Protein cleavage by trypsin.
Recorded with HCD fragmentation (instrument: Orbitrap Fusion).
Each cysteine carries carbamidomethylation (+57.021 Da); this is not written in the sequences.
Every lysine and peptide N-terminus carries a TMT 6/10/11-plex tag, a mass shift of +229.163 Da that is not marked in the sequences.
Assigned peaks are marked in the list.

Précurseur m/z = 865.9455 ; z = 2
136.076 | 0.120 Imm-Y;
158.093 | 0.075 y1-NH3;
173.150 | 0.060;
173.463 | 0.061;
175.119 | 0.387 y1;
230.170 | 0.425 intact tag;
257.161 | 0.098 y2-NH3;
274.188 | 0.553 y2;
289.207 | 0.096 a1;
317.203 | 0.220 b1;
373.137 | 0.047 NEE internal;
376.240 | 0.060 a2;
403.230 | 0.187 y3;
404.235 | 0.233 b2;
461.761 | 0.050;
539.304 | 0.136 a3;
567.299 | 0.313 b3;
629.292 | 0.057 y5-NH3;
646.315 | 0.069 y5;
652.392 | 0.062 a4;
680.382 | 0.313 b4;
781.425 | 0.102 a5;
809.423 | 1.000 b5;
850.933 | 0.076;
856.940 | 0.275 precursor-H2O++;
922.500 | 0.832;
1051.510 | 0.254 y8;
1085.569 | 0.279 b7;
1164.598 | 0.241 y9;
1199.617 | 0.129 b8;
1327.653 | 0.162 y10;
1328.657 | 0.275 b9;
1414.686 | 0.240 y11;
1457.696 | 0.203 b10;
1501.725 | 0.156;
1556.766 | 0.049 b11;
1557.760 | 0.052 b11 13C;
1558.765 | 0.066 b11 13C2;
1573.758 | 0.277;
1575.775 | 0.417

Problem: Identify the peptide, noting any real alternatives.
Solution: SSYLEIYNEEVR
Estimated confidence: very high, 99%